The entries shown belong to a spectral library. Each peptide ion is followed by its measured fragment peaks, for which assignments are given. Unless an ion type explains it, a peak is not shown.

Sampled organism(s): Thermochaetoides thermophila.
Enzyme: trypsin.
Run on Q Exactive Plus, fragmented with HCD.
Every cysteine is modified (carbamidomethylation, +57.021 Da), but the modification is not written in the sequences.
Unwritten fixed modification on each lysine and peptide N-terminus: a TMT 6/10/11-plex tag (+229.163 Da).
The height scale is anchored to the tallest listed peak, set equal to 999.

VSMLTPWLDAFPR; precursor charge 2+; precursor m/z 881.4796
120.080	75	Imm-F
175.119	89	y1
230.170	621	tag ion
255.144	288	y2-NH3
272.171	160	y2
284.139	67	internal PW
301.243	284	a1
329.238	341	b1
388.275	32	a2
397.222	37	internal PWL
402.213	41	y3-NH3
416.269	221	b2
419.239	54	y3
490.276	999	y4
512.249	183	internal PWLD
519.315	103	a3
529.301	33	b3-H2O
547.310	321	b3
583.287	32	internal PWLDA
605.303	71	y5
632.400	66	a4
660.394	414	b4
733.448	67	a5
743.432	108	b5-H2O
761.442	742	b5
872.475	66	p-H2O^2
872.976	95	p-H2O^2 iso1
904.460	33	y7
1001.518	430	y8
1016.583	34	a7
1044.575	91	b7
1102.566	179	y9
1157.657	40	b8
1215.649	134	y10
1272.682	214	b9
1343.713	51	b10
1346.690	75	y11
1433.723	366	y12
Certainty: confident, 99%

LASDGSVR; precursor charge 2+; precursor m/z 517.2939
112.087	47	Imm-R-NH3
158.092	123	y1-NH3
159.076	33	internal AS
175.119	531	y1
230.170	483	tag ion
257.160	110	y2-NH3
274.187	48	y2
315.258	126	a1
343.253	179	b1
400.229	42	y4-H2O
401.213	31	y4-NH3
414.290	98	b2
418.240	999	y4
501.321	82	b3
508.289	141	p-H2O^2
598.334	60	b4-H2O
616.349	820	b4
620.298	95	y6
673.372	222	b5
691.336	349	y7
732.408	122	a6
742.392	169	b6-H2O
760.403	620	b6
831.478	84	a7
841.466	45	b7-H2O
859.478	171	b7
Certainty: confident, 99%

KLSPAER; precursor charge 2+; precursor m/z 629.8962
175.118	574	y1
230.170	372	tag ion
472.250	70	y4
542.841	142	b6^2
559.283	120	y5
559.436	54	a1
620.889	203	p-H2O^2
621.384	999	p-NH3^2
672.368	145	y6
700.516	75	b2
787.543	129	b3
955.630	80	b5
1056.679	119	a6
1084.672	428	b6
Certainty: probable, 95%

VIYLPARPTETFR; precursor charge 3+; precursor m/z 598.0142
112.087	113	Imm-R-NH3
120.081	283	Imm-F
136.075	203	Imm-Y
158.092	159	y1-NH3
169.097	62	internal PA
175.119	666	y1
230.170	488	tag ion
277.154	61	internal IY
301.243	198	a1
305.160	83	y2-NH3
329.238	325	b1
375.692	88	y6^2
423.234	264	y3
442.322	476	b2
521.833	346	b7^2
529.274	213	y9-NH3^2
537.788	127	y9^2
577.390	67	a3
592.011	73	p-H2O^3
592.347	144	p-H2O^3 iso1
605.385	918	b3
653.325	110	y5
675.860	185	y11^2
685.405	348	b10^2
690.475	71	a4
718.470	768	b4
726.922	102	b11-H2O^2
732.405	494	y12^2
735.929	361	b11^2
750.377	999	y6
809.462	253	b12^2
886.558	72	b6
889.456	87	y7-NH3
960.490	139	y8-NH3
1057.543	470	y9-NH3
Certainty: confident, 99%

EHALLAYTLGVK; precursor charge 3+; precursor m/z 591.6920
136.075	219	Imm-Y
230.170	100	tag ion
284.156	396	b3^2
340.698	641	b4^2
376.274	428	y1
397.241	662	b5^2
432.760	385	b6^2
475.343	308	y2
532.364	999	y3
555.810	410	b8-H2O^2
567.308	368	b3
645.448	360	y4
680.392	448	b4
746.496	249	y5
793.474	258	b5
864.512	275	b6
909.559	132	y6
Certainty: confident, 99%